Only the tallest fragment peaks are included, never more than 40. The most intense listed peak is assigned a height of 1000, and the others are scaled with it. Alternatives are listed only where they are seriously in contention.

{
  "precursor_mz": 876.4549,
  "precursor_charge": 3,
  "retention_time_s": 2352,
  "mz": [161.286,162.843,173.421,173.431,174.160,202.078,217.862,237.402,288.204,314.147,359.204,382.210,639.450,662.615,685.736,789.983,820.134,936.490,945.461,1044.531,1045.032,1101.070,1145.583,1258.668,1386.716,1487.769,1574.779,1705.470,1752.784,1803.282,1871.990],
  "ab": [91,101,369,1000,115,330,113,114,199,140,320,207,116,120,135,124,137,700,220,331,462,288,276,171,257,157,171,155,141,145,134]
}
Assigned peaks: y3 +SPR 359.204 | y8 945.461 | y9 +V 1044.531 | y10 +T 1145.583 | y11 +I 1258.668 | y13 +GA 1386.716 | y14 +T 1487.769 | y18 1871.990 | y18²⁺ 936.490 | y21²⁺ +LSE 1101.070 | b4 314.147
Possible peptides:
1) NAAGLLSEPSLSTGAITVKDEVDSPR: fairly high
PTMs: none; Formula: C111H187N31O42; Precursor mass error: -0.8 ppm; Explained intensity: 41%; Taxon: Salmo salar; Order not fixed by the main ion series: N1-G4, L6-E8, P9-S12, G14-A15, K19-D23, S24-R26

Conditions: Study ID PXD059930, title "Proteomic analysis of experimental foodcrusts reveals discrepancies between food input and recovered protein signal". Salmon, beef fat and beetroot were mixed in 20% steps (21 mixtures), cooked repeatedly in ceramic vessels and the charred foodcrust was sampled after the 1st, 5th and 9th cooking and after 52 days of burial. Proteomics tested how well the recovered proteins reflect the food input. This deposit holds a few food reference runs and a foodcrust run. Proteins were subjected to digestion with trypsin. Acquisition details: instrument Orbitrap Fusion, fragmentation HCD.